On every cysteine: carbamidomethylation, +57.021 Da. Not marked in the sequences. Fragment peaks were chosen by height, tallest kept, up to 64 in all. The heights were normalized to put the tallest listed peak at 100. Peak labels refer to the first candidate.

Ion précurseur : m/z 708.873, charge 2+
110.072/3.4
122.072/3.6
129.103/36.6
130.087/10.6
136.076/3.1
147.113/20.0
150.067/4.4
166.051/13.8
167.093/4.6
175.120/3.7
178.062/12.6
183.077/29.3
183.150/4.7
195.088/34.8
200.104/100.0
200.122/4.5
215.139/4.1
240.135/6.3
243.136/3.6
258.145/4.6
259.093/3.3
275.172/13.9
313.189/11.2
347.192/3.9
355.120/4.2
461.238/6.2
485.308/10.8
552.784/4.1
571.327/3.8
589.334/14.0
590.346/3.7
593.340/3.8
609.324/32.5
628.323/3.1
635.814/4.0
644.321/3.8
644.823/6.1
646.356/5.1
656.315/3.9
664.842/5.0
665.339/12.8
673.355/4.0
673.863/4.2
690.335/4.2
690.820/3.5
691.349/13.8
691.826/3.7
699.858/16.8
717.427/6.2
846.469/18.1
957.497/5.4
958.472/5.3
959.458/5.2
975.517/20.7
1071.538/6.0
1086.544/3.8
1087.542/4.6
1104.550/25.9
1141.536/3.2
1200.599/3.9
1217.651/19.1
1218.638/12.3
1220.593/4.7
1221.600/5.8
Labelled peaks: 147.11: y1, 347.19: y3, 461.24: y4, 589.33: y5, 717.43: y6, 846.47: y7, 975.52: y8, 1104.55: y9, 552.78: y9++, 1217.65: y10, 609.32: y10++, 673.36: y11++, 200.10: b2, 313.19: b3, 635.81: b11++, 129.10: y1-H2O, 130.09: y1-NH3, 258.15: y2-H2O, 571.33: y5-H2O, 957.50: y8-H2O, 1086.54: y9-H2O, 1087.54: y9-NH3, 1200.60: y10-NH3, 664.84: y11-NH3++, 183.08: b2-NH3, 699.86: precursor-H2O++, 215.14: int. IE-CO, 243.14: int. IE, 259.09: int. EE, 673.86: y11++ M+1
Candidate sequences:
  AQIEEEKKNAEK | confident
Modified residues: none | Molecular formula: C59H101N17O23 | Monoisotopic mass: 1415.7256 Da | Share of listed intensity explained: 64% | Protein's organism: Homo sapiens

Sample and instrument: The sample was obtained from Homo sapiens. The sample: material: cell line; strain: IOSE397. Protease for the digest: trypsin. Method used for fragmentation: HCD.